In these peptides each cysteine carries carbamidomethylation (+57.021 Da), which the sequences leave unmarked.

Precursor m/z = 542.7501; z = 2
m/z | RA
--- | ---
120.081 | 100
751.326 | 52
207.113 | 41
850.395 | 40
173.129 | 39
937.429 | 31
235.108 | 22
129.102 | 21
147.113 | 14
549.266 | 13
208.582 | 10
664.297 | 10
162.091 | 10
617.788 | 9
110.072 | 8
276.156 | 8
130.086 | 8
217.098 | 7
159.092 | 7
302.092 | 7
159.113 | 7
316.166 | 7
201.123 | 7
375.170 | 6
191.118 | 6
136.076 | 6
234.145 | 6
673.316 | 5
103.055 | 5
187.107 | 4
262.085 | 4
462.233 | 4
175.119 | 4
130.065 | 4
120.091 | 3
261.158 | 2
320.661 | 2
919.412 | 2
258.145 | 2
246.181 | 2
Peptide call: FSVSDSWEK (99%)
PTMs: none
Molecular formula: C49H69N11O17
Calculated mass: 1083.4873 Da
Precursor mass error: -1.5 ppm
Intensity explained: 74%
Backbone bonds with an ion: 8 of 8
Observed mass: 1083.486 Da
Order not fixed by the main ion series: none
Peak annotations: 120.081: imm. F, 129.102: y1-H2O, 130.086: y1-NH3, 147.113: y1, 159.092: imm. W, 159.113: internal SV-CO, 187.107: internal SV, 207.113: a2, 217.098: b2-H2O, 235.108: b2, 258.145: y2-H2O, 276.156: y2, 316.166: b3-H2O, 462.233: y3, 549.266: y4, 664.297: y5, 751.326: y6, 850.395: y7, 919.412: y8-H2O, 937.429: y8

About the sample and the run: Sampled organism(s): Arabidopsis thaliana. Sample conditions: strain: Columbia-0; genotype: wild type. Proteins were proteolysed with trypsin. Measured on Q Exactive HF (HCD).